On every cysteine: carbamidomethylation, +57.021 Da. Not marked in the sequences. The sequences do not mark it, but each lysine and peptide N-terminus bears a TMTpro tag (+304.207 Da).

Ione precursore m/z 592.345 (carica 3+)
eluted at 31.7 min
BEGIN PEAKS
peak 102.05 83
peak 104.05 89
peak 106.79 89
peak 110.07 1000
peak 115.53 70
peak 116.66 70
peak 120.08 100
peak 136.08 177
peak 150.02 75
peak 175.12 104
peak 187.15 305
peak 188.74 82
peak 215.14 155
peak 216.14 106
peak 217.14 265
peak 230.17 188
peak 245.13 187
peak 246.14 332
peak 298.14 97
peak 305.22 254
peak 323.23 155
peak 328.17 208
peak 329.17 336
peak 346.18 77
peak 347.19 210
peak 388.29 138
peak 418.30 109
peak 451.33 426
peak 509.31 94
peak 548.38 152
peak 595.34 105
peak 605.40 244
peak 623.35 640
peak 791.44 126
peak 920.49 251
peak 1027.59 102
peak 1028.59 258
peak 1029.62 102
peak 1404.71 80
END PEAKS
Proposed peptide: FGNPAELHGPK
Assignment confidence: very high
PTMs: only the fixed ones; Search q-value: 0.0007; Protein: RalBP1-associated Eps domain-containing protein 2 (Reps2, Q80XA6); Position in protein: 137-147; Protein's organism: Mus musculus
Labelled peaks:
451.33,y1 +K
548.38,y2 +P
605.40,y3 +G
509.31,b2 +FG
623.35,b3 +N
791.44,b5 +PA
920.49,b6 +E
595.34,a3
298.14,int(PAE)
102.05,imm(E)
110.07,imm(H)
120.08,imm(F)
305.22,cleaved tag

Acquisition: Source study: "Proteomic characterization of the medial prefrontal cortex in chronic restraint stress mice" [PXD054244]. organism=Mus musculus. The sample: material: medial prefrontal cortex. Enzymatic digestion was performed using trypsin. Instrument = Orbitrap Fusion Lumos.